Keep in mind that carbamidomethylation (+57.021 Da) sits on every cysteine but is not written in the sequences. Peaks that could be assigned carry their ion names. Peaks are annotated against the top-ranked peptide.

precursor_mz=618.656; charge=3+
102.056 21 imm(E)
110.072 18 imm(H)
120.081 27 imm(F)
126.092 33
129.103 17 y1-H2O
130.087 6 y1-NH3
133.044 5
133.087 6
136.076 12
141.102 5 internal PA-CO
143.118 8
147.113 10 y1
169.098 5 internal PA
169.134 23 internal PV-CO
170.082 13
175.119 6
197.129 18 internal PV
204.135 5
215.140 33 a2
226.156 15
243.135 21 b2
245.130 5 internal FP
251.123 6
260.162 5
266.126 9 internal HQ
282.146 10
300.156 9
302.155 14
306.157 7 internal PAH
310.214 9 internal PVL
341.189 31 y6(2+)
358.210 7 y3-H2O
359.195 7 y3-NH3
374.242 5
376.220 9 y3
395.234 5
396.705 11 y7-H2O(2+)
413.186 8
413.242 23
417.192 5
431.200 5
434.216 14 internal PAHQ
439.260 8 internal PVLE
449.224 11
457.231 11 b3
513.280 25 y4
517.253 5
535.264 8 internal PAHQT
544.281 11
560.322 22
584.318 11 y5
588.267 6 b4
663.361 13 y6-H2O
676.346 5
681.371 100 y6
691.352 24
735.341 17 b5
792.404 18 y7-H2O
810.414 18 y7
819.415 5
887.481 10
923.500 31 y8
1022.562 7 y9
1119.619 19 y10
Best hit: LEK(mal)MFPVLEPAHQTK, probability 0.99
Chemical formula: C84H132N20O25S
Matched intensity: 68%
Observed mass: 1852.946 Da

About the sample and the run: Taxonomy: Zea mays. Sample details: strain: Qingnong-11; material: young leaves; time: four-leaf stage; setting: greenhouse, 25 °C; extract: anti-malonyllysine antibody enrichment of tryptic peptides. Protease: trypsin. Spectra from Q Exactive Plus, fragmentation method HCD.